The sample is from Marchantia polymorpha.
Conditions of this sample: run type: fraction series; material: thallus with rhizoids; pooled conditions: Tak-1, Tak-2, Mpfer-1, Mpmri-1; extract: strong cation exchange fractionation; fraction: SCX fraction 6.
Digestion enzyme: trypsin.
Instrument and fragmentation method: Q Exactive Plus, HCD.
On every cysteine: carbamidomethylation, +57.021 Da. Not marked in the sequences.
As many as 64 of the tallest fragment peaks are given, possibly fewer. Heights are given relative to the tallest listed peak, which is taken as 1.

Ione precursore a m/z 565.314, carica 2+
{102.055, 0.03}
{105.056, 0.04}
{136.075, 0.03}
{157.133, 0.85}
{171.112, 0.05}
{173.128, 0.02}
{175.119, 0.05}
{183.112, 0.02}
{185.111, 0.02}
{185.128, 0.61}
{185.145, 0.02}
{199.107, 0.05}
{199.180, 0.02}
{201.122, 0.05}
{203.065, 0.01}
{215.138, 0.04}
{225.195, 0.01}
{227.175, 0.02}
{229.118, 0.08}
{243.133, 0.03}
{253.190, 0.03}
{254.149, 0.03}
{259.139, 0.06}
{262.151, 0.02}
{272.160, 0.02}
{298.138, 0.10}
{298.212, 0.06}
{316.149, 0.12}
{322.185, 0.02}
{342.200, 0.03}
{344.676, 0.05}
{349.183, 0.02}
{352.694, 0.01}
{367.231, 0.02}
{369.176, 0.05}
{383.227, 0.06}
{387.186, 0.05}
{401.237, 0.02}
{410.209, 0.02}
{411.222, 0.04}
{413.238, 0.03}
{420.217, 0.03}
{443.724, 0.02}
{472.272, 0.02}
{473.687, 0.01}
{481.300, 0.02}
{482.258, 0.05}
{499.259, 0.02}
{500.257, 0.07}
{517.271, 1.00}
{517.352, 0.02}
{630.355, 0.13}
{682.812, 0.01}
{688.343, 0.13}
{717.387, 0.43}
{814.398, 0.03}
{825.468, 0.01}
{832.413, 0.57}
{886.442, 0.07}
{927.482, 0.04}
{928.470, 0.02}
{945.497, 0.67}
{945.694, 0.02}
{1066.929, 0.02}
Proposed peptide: AILDSLPASSR (0.99)
Formula: C48H84N14O17; Matched intensity: 81%; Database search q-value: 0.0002
What each peak is:
- y1, 175.119
- y2, 262.151
- y3, 349.183
- y4, 420.217
- y5, 517.271
- y5^2+, 259.139
- y6, 630.355
- y7, 717.387
- y8, 832.413
- y9, 945.497
- b2, 185.128
- b3, 298.212
- b4, 413.238
- y5-18, 499.259
- y8-18, 814.398
- y9-18, 927.482
- y9-17, 928.470
- b5-18, 482.258
- a2, 157.133
- internal SL-28, 173.128
- internal SL-18, 183.112
- internal IL-28, 199.180
- internal SL, 201.122
- internal DS, 203.065
- internal IL, 227.175
- internal LD, 229.118
- internal LDS-18, 298.138
- internal LDS, 316.149
- internal ILD, 342.200